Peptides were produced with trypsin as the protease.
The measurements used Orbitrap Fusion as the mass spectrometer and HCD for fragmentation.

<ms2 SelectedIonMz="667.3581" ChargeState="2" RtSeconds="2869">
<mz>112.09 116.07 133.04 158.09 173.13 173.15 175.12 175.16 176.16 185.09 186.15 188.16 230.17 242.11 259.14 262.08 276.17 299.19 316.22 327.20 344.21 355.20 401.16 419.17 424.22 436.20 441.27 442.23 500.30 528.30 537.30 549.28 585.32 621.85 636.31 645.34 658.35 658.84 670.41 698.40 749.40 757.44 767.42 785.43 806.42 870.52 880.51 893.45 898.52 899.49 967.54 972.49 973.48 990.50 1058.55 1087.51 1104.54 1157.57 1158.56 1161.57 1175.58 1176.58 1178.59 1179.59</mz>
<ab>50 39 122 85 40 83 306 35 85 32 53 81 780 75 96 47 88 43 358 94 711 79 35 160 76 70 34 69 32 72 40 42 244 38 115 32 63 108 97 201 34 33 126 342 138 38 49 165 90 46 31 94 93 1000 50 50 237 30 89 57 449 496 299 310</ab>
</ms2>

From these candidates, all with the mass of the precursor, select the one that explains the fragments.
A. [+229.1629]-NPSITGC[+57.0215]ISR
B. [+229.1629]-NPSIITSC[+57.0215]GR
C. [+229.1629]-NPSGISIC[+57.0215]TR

Option: C; peptide: [+229.1629]-NPSGISIC[+57.0215]TR. b and y ions matched in the spectrum: 7 for A, 7 for B and 17 for C.

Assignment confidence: very strong
Interpreted peaks: y1+ (175.12), y2+ (276.17), y3+ (436.20), y4+ (549.28), y5+ (636.31), y6+ (749.40), y7+ (806.42), y8+ (893.45), y9+ (990.50), b1+ (344.21), b2+ (441.27), b3+ (528.30), b4+ (585.32), b5+ (698.40), b6+ (785.43), b7+ (898.52), b8+ (1058.55), y1-NH3+ (158.09), y2-NH3+ (259.14), y3-NH3+ (419.17), y9-H2O+ (972.49), y9-NH3+ (973.48), b6-H2O+ (767.42), b7-H2O+ (880.51), a1+ (316.22), a3+ (500.30), a5+ (670.41), a6+ (757.44), a7+ (870.52), parent-H2O++ (658.35), parent-NH3++ (658.84), internal PS (185.09), internal PSG (242.11), internal C[+57.0215]T (262.08), internal PSGI (355.20), internal PSGIS (442.23), imm(R-NH3) (112.09), imm(C(cam)) (133.04), whole tag (230.17)